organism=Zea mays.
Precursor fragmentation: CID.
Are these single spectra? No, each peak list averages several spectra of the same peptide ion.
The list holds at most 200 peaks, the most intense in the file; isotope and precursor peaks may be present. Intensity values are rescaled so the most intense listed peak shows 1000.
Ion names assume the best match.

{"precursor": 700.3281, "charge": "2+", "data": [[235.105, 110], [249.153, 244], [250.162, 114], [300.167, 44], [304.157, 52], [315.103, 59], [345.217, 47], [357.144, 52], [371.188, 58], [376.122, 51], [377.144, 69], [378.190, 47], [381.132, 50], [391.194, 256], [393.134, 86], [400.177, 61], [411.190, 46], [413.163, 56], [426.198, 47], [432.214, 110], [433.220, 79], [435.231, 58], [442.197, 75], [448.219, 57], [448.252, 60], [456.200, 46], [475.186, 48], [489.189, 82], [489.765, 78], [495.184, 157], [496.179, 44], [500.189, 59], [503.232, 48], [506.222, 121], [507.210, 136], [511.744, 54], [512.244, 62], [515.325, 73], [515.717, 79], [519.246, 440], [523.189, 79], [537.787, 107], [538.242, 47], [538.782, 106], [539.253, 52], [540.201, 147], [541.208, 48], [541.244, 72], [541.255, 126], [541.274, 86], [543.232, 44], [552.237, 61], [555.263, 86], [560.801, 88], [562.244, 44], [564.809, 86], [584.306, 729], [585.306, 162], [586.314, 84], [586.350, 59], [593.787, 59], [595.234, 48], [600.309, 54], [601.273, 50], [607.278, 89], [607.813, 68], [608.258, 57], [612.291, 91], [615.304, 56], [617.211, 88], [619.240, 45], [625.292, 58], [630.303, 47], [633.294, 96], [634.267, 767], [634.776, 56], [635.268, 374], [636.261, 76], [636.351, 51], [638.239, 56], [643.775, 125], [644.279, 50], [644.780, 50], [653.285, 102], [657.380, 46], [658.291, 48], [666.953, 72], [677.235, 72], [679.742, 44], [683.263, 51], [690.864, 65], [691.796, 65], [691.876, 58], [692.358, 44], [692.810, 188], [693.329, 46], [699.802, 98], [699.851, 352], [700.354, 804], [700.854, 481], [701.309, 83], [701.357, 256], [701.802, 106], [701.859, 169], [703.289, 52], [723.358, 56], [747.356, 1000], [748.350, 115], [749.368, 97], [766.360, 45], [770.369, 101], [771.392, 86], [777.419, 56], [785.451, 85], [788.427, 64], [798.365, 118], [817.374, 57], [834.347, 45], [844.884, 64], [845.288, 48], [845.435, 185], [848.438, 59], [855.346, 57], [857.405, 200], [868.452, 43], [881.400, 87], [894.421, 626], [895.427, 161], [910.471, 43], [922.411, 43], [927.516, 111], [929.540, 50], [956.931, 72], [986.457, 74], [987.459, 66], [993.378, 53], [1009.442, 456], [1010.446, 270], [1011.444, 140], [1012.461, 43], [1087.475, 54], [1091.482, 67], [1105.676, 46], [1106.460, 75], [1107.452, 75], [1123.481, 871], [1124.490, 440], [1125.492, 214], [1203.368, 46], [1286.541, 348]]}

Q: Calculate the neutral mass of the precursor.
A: 1398.642 Da. Working: subtract the proton mass 1.00728 from the m/z, then multiply by 2.

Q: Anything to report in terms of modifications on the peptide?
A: Nope.

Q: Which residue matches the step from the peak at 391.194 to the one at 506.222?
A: Between the peaks lies a gap of 115.028, matching aspartate (D), for which the residue mass is 115.027.

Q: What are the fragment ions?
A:
y2: 304.157
y3: 432.214
y4: 519.246
y5: 634.267
y6: 747.356
y7: 894.421
y8: 1009.442
y9: 1123.481
y9^2: 562.244
y10: 1286.541
y10^2: 643.775
b3: 391.194
b4: 506.222
b5: 653.285
b6: 766.360
b7: 881.400
y9-NH3: 1106.460
b4-NH3: 489.189
b5-NH3: 636.261
b6-H2O: 748.350
a2: 249.153
a5: 625.292
precursor-NH3^2: 691.796
int NDF: 377.144
int YND: 393.134
int YNDF: 540.201
int YNDF 13C: 541.208
y5 13C: 635.268
y10^2 13C: 644.279
y10^2 13C2: 644.780
y7 13C: 895.427
y8 13C: 1010.446
y8 13C2: 1011.444
y8 13C3: 1012.461
y9-NH3 13C: 1107.452
y9 13C: 1124.490
y9 13C2: 1125.492

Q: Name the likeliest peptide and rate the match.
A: IYNDFIDSQER (confidence 99%)